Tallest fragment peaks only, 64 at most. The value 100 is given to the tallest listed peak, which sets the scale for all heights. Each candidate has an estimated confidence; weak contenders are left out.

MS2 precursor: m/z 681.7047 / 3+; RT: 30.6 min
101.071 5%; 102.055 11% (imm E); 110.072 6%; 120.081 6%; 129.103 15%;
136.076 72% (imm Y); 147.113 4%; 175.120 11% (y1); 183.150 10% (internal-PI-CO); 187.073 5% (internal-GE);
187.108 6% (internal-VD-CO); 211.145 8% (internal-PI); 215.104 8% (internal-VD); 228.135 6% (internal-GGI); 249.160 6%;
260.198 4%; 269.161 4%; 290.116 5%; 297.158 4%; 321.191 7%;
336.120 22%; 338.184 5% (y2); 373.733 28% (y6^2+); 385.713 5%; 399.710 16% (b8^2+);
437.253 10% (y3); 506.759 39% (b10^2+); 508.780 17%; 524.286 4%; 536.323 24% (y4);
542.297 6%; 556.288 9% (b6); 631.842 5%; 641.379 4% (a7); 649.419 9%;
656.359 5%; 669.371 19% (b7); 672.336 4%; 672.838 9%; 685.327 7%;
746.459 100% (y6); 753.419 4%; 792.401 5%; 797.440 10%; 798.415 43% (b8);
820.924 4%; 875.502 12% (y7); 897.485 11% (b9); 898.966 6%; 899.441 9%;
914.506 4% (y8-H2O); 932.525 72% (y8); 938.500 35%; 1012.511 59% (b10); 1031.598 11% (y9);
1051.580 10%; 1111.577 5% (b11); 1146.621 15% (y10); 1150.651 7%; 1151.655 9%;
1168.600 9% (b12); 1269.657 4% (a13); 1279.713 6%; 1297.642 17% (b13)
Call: IGRDGGIEVDVGEPIVVYR
Certainty: 99%
Close rivals: none in contention
Calculated monoisotopic mass: 2042.0797 Da
Precursor mass error: +6.2 ppm
Share of listed intensity explained: 71%
Bonds covered: 12 of 18
Source protein: Elongation factor 2 (fusA, Q6LXI2)
Protein's organism: Methanococcus maripaludis
Measured neutral mass: 2042.092 Da
Residues the ladder does not order: I1-G6, P14-I15

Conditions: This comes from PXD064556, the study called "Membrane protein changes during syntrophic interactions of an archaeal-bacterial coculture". Species in the dataset: Nitratidesulfovibrio vulgaris str. Hildenborough and Methanococcus maripaludis S2. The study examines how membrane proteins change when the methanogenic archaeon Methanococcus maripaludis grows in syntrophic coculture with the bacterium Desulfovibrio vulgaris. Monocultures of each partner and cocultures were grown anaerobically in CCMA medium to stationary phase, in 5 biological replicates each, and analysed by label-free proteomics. The sample: material: whole cells; medium: CCMA medium, anaerobic, 37 °C; time: stationary phase. The protease used was trypsin. Recorded with HCD fragmentation (instrument: Orbitrap Exploris 480).